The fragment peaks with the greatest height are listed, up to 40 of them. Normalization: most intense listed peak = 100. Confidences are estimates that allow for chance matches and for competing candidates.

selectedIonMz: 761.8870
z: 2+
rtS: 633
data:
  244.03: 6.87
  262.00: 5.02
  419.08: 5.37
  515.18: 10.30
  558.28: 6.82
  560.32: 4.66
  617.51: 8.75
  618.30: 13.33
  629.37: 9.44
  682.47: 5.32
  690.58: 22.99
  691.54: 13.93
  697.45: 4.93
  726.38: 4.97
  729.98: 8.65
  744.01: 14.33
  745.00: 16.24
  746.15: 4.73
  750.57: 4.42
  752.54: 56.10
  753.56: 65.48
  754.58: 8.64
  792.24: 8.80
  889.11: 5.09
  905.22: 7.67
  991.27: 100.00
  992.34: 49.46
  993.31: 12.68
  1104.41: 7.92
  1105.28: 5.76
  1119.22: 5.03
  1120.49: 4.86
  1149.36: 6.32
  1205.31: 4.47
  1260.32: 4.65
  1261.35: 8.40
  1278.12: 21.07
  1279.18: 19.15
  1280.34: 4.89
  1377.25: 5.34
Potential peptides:
1. AAFNKPFEAQTGNK (confident)
PTMs: none; Elemental formula: C68H103N19O21; Intensity explained: 55%; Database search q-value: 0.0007; Neutral mass: 1521.759 Da
Matched peaks:
419.08 y4
618.30 y6 +AQ
991.27 y9 +PFE
560.32 y10(2+) +K
617.51 y11(2+) +N
690.58 y12(2+) +F
726.38 y13(2+) +A
629.37 b6
905.22 b8 +FE
1104.41 b10 +AQ
1205.31 b11 +T
244.03 y2-NH3
515.18 b5-NH3
262.00 a3
752.54 precursor-H2O(2+)
992.34 y9 M+1
1105.28 b10 M+1

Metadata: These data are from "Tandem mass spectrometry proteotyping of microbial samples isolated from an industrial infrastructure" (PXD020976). The proteins were cleaved with trypsin. Instrument = LTQ Orbitrap. Fragment tolerance: 0.5 m/z.